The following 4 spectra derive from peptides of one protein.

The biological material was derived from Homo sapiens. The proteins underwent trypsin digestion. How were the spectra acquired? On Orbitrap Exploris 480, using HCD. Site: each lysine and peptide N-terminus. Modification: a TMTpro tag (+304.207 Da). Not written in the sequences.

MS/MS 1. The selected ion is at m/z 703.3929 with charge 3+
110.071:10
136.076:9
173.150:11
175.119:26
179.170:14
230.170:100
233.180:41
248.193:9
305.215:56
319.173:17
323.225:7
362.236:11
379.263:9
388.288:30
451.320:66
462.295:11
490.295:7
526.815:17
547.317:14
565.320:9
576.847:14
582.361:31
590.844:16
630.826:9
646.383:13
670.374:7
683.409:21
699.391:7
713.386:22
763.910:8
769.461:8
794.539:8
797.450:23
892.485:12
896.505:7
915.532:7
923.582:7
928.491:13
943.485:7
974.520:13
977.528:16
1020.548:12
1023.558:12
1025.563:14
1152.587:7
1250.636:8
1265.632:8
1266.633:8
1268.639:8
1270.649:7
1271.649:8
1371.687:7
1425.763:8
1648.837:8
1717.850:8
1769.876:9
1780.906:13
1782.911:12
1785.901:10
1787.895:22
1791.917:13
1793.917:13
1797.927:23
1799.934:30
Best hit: GKEEQMNTMK
Confidence: 0.99
Fragment assignments: 305.22 cleaved tag, 362.24 b1, 451.32 y1, 462.30 b3++, 526.82 b4++, 582.36 y2, 590.84 b5++, 683.41 y3, 713.39 b7++, 763.91 b8++, 794.54 b2, 797.45 y4, 923.58 b3, 928.49 y5, 1425.76 b7

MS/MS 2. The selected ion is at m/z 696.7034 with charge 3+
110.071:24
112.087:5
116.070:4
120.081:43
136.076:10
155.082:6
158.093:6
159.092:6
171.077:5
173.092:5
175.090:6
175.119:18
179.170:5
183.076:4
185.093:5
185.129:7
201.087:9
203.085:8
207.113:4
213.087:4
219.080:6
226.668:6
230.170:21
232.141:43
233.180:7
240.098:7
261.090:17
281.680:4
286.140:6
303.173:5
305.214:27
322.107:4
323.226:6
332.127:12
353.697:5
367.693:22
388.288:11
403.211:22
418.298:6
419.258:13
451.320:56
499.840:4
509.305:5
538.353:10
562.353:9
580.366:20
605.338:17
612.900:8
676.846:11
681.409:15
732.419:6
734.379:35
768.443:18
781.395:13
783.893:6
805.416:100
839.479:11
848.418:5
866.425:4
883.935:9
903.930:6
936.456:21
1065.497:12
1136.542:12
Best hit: NWEAMEALASTEK
Confidence: 0.99
Fragment assignments: 159.09 imm. W, 173.09 int EA-CO, 175.09 int AM-CO, 183.08 int EA-H2O, 185.13 int AL, 201.09 int EA, 203.09 int AM, 261.09 int ME, 281.68 y2-H2O++, 305.21 cleaved tag, 332.13 int EAM, 419.26 b1, 451.32 y1, 562.35 y2-H2O, 580.37 y2, 605.34 b2, 681.41 y3, 734.38 b3, 768.44 y4, 805.42 b4, 839.48 y5, 936.46 b5, 1065.50 b6, 1136.54 b7

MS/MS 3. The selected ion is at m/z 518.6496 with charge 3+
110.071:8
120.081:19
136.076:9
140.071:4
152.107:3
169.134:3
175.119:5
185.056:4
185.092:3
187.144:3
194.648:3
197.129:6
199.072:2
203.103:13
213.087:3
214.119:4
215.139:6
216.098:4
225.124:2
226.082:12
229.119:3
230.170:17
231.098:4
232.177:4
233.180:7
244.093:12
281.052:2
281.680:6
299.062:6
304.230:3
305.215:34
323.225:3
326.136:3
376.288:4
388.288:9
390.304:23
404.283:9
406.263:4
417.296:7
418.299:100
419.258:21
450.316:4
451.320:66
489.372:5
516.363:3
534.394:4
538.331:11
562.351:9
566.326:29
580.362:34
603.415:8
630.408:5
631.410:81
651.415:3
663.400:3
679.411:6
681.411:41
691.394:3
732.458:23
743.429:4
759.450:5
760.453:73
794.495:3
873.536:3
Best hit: LVNELTEK
Confidence: 0.99
Fragment assignments: 187.14 int LT-CO, 197.13 int LT-H2O, 203.10 int TE-CO, 213.09 int TE-H2O, 214.12 int VN, 215.14 int LT, 216.10 int NE-CO, 226.08 int NE-H2O, 231.10 int TE, 244.09 int NE, 281.68 y2-H2O++, 305.22 cleaved tag, 390.30 a1, 418.30 b1, 451.32 y1, 489.37 a2, 562.35 y2-H2O, 580.36 y2, 603.42 a3, 631.41 b3, 663.40 y3-H2O, 681.41 y3, 732.46 a4, 743.43 b4-NH3, 760.45 b4, 794.50 y4, 873.54 b5

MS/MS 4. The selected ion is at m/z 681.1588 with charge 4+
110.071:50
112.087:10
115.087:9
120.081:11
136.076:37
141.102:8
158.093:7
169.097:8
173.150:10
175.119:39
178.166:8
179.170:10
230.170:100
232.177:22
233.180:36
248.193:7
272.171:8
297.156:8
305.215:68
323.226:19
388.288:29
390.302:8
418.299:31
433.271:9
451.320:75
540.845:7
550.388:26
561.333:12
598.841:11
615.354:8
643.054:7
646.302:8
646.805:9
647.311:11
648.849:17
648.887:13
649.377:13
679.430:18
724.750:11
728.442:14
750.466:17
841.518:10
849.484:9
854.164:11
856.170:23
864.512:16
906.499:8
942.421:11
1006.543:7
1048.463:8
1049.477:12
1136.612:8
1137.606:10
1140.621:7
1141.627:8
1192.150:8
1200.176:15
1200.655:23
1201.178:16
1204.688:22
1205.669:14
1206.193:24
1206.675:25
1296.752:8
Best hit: LKTETDKENAEVK
Confidence: 0.99
Fragment assignments: 305.22 cleaved tag, 390.30 a1, 418.30 b1, 451.32 y1, 540.85 b4++, 550.39 y2, 648.89 b6++, 679.43 y3, 724.75 b11+++, 750.47 y4, 864.51 y5

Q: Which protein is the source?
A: Kinectin (KTN1, Q86UP2).

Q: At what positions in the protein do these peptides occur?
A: LKTETDKENAEVK (271-283), LVNELTEK (458-465), GKEEQMNTMK (871-880), NWEAMEALASTEK (1036-1048).

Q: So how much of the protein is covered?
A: The peptides cover 44 of the 1357 residues, i.e. 3%.